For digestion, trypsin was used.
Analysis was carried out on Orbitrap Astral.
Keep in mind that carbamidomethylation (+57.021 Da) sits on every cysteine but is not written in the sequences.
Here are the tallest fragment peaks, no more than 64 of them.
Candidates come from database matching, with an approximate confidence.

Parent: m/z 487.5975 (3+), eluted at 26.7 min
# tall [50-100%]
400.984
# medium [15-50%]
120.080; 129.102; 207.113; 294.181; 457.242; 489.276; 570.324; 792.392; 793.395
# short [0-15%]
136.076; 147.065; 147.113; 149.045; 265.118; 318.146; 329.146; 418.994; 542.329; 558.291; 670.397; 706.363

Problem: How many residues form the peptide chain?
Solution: It contains 13 residues.

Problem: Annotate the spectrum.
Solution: 147.113 -> y(1) | 294.181 -> y(2) | 558.291 -> y(4) | 792.392 -> y(6) | 457.242 -> b(5) | 570.324 -> b(6) | 129.102 -> y(1)-H2O | 120.080 -> b(3)-H2O^2 | 542.329 -> a(6) | 329.146 -> int. AGAE | 136.076 -> imm Y

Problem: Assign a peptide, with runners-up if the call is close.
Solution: KAGAEIVSFTYFK
Estimated confidence: confident, 99%

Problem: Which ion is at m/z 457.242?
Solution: You are looking at b(5) at m/z 457.242, which corresponds to the first 5 residues (KAGAE), charge 1+.

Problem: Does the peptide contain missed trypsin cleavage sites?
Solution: Missed cleavage count: 1; located after K1.